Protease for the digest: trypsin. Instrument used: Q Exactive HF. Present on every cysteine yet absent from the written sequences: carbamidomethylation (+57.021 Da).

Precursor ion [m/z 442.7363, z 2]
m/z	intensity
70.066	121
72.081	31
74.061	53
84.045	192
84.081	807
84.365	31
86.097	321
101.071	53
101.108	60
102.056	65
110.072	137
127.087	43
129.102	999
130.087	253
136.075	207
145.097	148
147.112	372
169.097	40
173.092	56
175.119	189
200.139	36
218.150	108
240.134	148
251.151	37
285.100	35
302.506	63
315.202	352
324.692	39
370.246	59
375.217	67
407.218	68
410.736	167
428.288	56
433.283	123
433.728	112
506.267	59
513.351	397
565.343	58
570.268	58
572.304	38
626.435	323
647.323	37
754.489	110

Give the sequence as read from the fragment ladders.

In neutral form, the 2+ precursor at m/z 442.7363 has a mass of 883.458 Da.

y series, C-terminal end first, starting from the mass of water plus a proton (19.018):
y1 147.112: +128.094 = K
y2 218.150: +71.038 = A
y3 315.202: +97.052 = P
y4 428.288: +113.086 = L/I
y5 565.343: +137.055 = H
Last y -> MH+ (whole peptide): 319.12 = an unassigned stretch

In the b series, reading runs from the N-terminus and begins at a proton (1.007):
b2 173.092: +172.085 = a gap (could be A + T, in either order)
b ion 570.268: +397.176 = an unassigned stretch
Beyond the last b ion, up to the whole peptide (MH+, less water): 296.19 = an unassigned stretch

From b 173.092, y 565.343 and the neutral mass: 147.04 = M(+15.99)

Combined: (172.085 Da)M[Oxidation]HLPAK. These steps give only the mass of each gap. L is written for L/I.

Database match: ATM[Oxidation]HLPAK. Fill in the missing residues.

- AT: calculated 172.085, observed 172.085
Whole peptide: calculated 883.459 Da, measured 883.458.

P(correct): 99%
Annotated peaks:
y1 147.112
y2 218.150
y3 315.202
y4 428.288
y5 565.343
y7++ 407.218
b2 173.092
b5 570.268
y1-H2O 129.102
y1-NH3 130.087
y2-H2O 200.139
y7-CH4SO++ 375.217
a2 145.097
parent-CH4SO++ 410.736
parent-H2O++ 433.728
Imm-P 70.066
Imm-T 74.061
Imm-K-NH3 84.081
Imm-L/I 86.097
Imm-K 101.108
Imm-H 110.072
Probably mixed in: KQIPLKR (2+), giving y1 175.119, b3 370.246, y4 513.351, y5 626.435, y6 754.489